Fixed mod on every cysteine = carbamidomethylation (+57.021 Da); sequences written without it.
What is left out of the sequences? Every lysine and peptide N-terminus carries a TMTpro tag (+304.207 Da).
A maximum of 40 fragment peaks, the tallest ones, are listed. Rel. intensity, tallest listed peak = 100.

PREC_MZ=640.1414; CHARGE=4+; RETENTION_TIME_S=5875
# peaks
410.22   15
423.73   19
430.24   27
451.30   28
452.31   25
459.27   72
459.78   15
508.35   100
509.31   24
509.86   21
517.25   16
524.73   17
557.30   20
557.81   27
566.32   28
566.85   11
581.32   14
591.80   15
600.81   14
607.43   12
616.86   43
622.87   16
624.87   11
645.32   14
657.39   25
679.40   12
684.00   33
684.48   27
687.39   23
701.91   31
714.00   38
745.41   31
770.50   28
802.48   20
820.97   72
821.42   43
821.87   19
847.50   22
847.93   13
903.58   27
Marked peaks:
451.30: y1
459.27: y7(2+)
508.35: y2
509.31: y2+i
607.43: y3
622.87: y10(2+)
657.39: b10(2+)
679.40: y11(2+)
714.00: b11(2+)
770.50: b12(2+) or y13-H2O(2+)
802.48: b5
820.97: b13(2+)
903.58: b6
ID: VSDPVTPSLILITAPAAVGK (0.99)
Molecular formula: C105[13C]14H203N23[15N]4O33
Theoretical neutral mass: 2556.5388 Da
Share of listed intensity explained: 44%
Bond coverage: 9 of 19
Protein: Uncharacterized protein (KY5_4213, A0A291QBZ8)
Taxon: Streptomyces formicae
Measured neutral mass: 2556.536 Da
Order not fixed by the main ion series: V1-V5, P7-L9, I12-T13, A14-A17

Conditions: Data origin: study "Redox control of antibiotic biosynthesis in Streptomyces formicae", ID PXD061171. This one is from Streptomyces formicae. Sample details: material: whole-cell biomass; medium: SFM agar; time: 5 days growth. enzyme=trypsin. Instrument and fragmentation method: Orbitrap Eclipse, CID. Low-resolution MS/MS; allow 0.5 m/z on fragment masses.